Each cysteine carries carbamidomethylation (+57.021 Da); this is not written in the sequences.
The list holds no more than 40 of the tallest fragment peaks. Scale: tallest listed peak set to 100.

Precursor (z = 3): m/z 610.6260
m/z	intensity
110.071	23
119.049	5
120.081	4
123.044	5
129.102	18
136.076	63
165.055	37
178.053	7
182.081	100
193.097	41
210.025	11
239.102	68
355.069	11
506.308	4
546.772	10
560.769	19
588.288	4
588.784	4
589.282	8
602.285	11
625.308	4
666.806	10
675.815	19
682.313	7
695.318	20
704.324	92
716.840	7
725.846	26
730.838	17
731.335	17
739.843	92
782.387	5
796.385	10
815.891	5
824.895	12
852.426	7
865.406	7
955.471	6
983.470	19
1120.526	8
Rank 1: RHTTELNMHTEGALGY
Probability: 99%
Competing matches: none found
Modifications: none; Chemical formula: C77H120N24O26S; Matched intensity: 74%; Backbone bonds with an ion: 9 of 15; Source protein: Superkiller complex protein 3 (SKIC3, Q6PGP7); Protein's organism: Homo sapiens; Precursor neutral mass: 1828.856 Da
Ion assignments:
| m/z | ion |
|---|---|
| 182.081 | y1 |
| 239.102 | y2 |
| 625.308 | b5 |
| 852.426 | b7 |
| 983.470 | b8 |
| 1120.526 | b9 |
| 560.769 | b9++ |
| 675.815 | b11++ |
| 704.324 | b12++ |
| 739.843 | b13++ |
| 796.385 | b14++ |
| 824.895 | b15++ |
| 602.285 | b10-H2O++ |
| 666.806 | b11-H2O++ |
| 695.318 | b12-H2O++ |
| 730.838 | b13-H2O++ |
| 731.335 | b13-NH3++ |
| 815.891 | b15-H2O++ |
| 955.471 | a8 |
| 110.071 | imm(H) |
| 136.076 | imm(Y) |

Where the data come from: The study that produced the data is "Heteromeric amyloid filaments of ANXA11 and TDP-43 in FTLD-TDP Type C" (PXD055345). The sample was obtained from Homo sapiens. Conditions of this sample: material: prefrontal cortex, sarkosyl-insoluble filament extract; clinical group: FTLD-TDP type C; extract: sarkosyl-insoluble, chymotrypsin digest; fraction: 3. Proteolysis was carried out with chymotrypsin. The mass spectrometer used was Q Exactive Plus, with HCD as the fragmentation method.